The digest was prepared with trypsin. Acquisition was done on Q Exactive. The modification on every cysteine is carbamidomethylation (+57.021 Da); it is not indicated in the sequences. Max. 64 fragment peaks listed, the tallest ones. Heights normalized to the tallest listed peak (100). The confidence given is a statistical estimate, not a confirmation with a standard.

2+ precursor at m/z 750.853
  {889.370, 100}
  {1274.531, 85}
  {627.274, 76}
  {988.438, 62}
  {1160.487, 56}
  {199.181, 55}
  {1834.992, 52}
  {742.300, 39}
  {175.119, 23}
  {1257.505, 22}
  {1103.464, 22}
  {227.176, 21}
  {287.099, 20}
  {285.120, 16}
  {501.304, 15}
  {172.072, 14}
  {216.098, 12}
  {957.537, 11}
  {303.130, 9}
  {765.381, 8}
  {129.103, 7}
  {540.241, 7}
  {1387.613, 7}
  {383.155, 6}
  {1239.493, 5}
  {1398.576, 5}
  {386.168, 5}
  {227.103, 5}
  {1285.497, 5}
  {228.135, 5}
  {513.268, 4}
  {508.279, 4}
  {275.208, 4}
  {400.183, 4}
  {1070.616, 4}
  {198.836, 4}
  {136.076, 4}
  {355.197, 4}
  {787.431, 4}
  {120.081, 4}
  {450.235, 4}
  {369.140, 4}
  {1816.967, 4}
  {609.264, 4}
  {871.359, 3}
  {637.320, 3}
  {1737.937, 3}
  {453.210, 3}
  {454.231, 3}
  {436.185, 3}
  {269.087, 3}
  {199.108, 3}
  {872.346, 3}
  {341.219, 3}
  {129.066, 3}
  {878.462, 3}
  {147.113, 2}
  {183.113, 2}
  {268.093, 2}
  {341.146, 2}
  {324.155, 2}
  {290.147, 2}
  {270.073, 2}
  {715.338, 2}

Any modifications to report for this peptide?
Nope.

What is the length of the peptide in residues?
Its length is 13 residues.

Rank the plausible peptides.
{"LLNGDVFDSSYDR": 0.99}

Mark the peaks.
889.370 is y7, 1274.531 is y11, 627.274 is y5, 988.438 is y8, 1160.487 is y10, 199.181 is a2, 742.300 is y6, 175.119 is y1, 1257.505 is y11-NH3, 1103.464 is y9, 227.176 is b2, 287.099 is internal NGD, 172.072 is internal NG, 540.241 is y4, 1387.613 is y12, 386.168 is internal NGDV, 228.135 is internal LN, 513.268 is b5, 400.183 is internal LNGD, 136.076 is Imm-Y, 120.081 is Imm-F, 609.264 is y5-H2O, 871.359 is y7-H2O, 453.210 is y3, 436.185 is y3-NH3, 872.346 is y7-NH3, 341.219 is b3, 290.147 is y2
Likely interfering peptide: TNSLPPELAEQIGLNATPEKK, charge 3, m/z 750.74; its peaks: 147.113 is y1, 216.098 is b2, 275.208 is y2, 303.130 is b3, 501.304 is y4, 787.431 is y7, 957.537 is y9, 1070.616 is y10, 1737.937 is y16, 1834.992 is y17